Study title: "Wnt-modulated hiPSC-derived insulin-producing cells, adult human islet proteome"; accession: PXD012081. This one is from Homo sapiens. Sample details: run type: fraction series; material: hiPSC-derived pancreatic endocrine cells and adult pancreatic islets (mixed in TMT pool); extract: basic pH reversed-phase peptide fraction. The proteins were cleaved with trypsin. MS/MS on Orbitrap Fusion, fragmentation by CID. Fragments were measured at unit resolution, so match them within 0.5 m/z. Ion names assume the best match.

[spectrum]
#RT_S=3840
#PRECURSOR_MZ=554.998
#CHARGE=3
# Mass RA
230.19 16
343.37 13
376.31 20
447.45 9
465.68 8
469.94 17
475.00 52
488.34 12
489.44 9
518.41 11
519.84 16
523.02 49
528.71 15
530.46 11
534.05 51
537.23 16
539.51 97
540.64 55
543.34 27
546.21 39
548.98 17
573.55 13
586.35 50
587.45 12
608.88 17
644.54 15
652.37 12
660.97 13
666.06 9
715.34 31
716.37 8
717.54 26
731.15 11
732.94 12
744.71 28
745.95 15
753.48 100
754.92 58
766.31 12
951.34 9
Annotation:
m/z 475.00: y(6)²⁺
m/z 539.51: y(7)²⁺
m/z 660.97: y(9)²⁺
m/z 343.37: b(1)
m/z 586.35: b(3)
m/z 715.34: b(4)
m/z 717.54: y(4)-NH3
m/z 530.46: y(7)-H2O²⁺
m/z 465.68: b(6)²⁺ or y(6)-H2O²⁺
m/z 587.45: b(3) isotope
m/z 716.37: b(4) isotope
Ranked matches: {"[TMT6plex]-LQDELTTTK[TMT6plex]R": "strong"}
Chemical formula: C66[13C]8H129N17[15N]2O23
Calculated mass: 1661.9718 Da
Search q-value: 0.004
Source protein: Protein phosphatase 1 regulatory subunit 21 (PPP1R21, Q6ZMI0)
Location: 727-736